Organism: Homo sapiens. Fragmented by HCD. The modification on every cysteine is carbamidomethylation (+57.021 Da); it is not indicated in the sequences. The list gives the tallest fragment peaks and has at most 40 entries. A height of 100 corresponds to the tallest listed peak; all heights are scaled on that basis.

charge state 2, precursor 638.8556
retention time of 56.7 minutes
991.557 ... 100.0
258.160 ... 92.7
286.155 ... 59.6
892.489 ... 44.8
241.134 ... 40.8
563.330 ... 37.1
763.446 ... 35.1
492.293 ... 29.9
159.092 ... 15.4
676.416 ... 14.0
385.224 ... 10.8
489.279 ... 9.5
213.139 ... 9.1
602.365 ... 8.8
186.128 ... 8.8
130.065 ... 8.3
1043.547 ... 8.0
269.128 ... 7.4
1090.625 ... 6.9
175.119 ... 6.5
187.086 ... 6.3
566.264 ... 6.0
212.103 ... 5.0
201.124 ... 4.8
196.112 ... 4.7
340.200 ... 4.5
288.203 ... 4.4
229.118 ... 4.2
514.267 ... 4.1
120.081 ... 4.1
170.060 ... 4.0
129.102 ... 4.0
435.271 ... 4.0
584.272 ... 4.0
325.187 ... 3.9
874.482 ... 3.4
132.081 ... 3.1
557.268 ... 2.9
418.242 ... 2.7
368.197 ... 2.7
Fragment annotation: immonium F at 120.081 | immonium W at 159.092 | y1 at 175.119 | internal-SI at 201.124 | internal-VE at 229.118 | a2 at 258.160 | b2 at 286.155 | y2 at 288.203 | b3 at 385.224 | y3-NH3 at 418.242 | y3 at 435.271 | y4 at 492.293 | b4 at 514.267 | y5 at 563.330 | y6 at 676.416 | y7 at 763.446 | y8-H2O at 874.482 | y8 at 892.489 | y9 at 991.557 | y10 at 1090.625
Putative peptide: WVVESIAGFLR, almost certain
Modifications: none; Elemental formula: C61H93N15O15; Calculated monoisotopic mass: 1275.6976 Da; Precursor mass error: -0.7 ppm; Matched intensity: 76%; Source protein: Cilia- and flagella-associated protein 36 (CFAP36, Q96G28); Neutral mass: 1275.697 Da